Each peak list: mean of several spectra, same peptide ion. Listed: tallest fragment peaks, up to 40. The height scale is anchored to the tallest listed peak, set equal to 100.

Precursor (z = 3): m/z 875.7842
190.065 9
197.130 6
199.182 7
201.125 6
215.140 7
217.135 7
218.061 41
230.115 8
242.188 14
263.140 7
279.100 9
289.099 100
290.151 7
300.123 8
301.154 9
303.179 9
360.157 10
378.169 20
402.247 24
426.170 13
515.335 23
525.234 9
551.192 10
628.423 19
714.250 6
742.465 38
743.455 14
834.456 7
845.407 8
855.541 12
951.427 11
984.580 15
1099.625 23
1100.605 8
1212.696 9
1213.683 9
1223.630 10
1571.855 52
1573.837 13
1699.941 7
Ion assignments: 303.179 = y(2) +QR; 402.247 = y(3) +V; 515.335 = y(4) +I; 628.423 = y(5) +L; 742.465 = y(6) +N; 855.541 = y(7) +L; 984.580 = y(8) +E; 1099.625 = y(9) +D; 1212.696 = y(10) +L; 1571.855 = y(13) +PFD; 1699.941 = y(14) +K; 218.061 = b(2) +C[Carbamidomethyl]G; 289.099 = b(3) +A; 551.192 = b(5) +FD; 714.250 = b(6) +Y; 190.065 = a(2); 242.188 = IK internal; 263.140 = YV internal; 279.100 = DY internal; 360.157 = PFD internal; 378.169 = DYV internal; 426.170 = FDY internal; 525.234 = FDYV internal; 1213.683 = y(10) isotope
Candidates, best first:
1. C[Carbamidomethyl]GAFDYVIKPFDLDELNLIVQR (99%)
PTMs: carbamidomethylation on C1 | Theoretical neutral mass: 2624.3309 Da | Matched intensity: 78% | Protein match: Regulatory protein AtoC (atoC, Q06065) | Location: 97-118 | Species: Escherichia coli

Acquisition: Material from Escherichia coli was analysed. Peptide fragmentation: HCD.